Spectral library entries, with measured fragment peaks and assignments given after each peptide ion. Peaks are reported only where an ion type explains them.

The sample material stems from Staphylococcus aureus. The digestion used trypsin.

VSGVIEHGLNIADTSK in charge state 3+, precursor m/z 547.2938
	129.102,642 = y1-H2O
	130.087,181 = y1-NH3
	147.113,344 = y1
	159.113,755 = a2
	187.108,452 = b2
	216.134,153 = a3
	226.119,233 = b3-H2O
	234.145,280 = y2
	244.129,477 = b3
	267.109,122 = internal EH
	335.192,486 = y3
	380.193,116 = internal IEH
	450.220,227 = y4
	521.257,415 = y5
	528.277,640 = y10++
	583.797,199 = y11-H2O++
	592.799,213 = y11++
	634.341,161 = y6
	649.341,374 = y12++
	698.871,143 = y13++
	727.387,632 = y14++
	748.386,258 = y7
	761.900,148 = y15-H2O++
	770.903,999 = y15++
	861.469,135 = y8
	918.488,861 = y9
	1055.546,519 = y10
	1184.593,288 = y11
Confidence: 99%

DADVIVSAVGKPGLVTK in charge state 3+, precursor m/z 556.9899
	129.102,577 = y1-H2O
	147.113,160 = y1
	159.076,999 = a2
	169.098,134 = internal VS-H2O
	185.165,667 = internal VI-CO
	187.071,613 = b2
	187.108,243 = internal VS
	213.160,329 = internal VI
	215.103,262 = internal DV
	240.134,195 = internal VSA-H2O
	248.159,132 = y2
	258.145,143 = internal VSA
	302.098,864 = b3
	328.186,166 = internal DVI
	528.826,330 = y11++
	578.361,215 = y12++
	614.390,515 = y6
	634.902,306 = y13++
	799.508,437 = y8
	1056.642,526 = y11
	1155.710,159 = y12
Confidence: 99%